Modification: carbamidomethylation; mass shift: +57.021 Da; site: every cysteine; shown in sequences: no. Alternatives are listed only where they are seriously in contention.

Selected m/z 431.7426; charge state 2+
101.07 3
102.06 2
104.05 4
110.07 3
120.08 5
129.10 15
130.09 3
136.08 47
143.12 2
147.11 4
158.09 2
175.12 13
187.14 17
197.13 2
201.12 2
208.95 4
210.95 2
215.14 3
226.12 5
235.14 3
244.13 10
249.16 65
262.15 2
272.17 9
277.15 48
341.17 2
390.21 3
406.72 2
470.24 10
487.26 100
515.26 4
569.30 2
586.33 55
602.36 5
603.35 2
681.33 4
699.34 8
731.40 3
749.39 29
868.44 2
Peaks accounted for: 175.12 [y1 +R] | 262.15 [y2 +S] | 390.21 [y3 +Q] | 487.26 [y4 +P] | 244.13 [y4^2+] | 586.33 [y5 +V] | 749.39 [y6 +Y] | 277.15 [b2 +IY] | 158.09 [y1-NH3] | 470.24 [y4-NH3] | 569.30 [y5-NH3] | 249.16 [a2] | 197.13 [int VP] | 226.12 [int PQ] | 101.07 [Imm-Q] | 136.08 [Imm-Y]
Putative IDs:
1. IYVPQSR - 99%
PTMs: none
Elemental formula: C39H63N11O11
Precursor mass error: -0.2 ppm
Bonds covered: 6 of 6
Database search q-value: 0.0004
Taxon: Trypanosoma brucei

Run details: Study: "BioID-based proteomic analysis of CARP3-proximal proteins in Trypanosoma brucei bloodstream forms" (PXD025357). The sample material stems from Trypanosoma brucei. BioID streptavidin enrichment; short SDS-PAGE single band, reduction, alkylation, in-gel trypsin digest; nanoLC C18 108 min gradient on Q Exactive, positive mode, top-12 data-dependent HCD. The sample: material: cells; time: bloodstream form. The proteins had been digested by trypsin. Acquisition instrument: Q Exactive. Note that fragments of known charge are reported as if singly charged.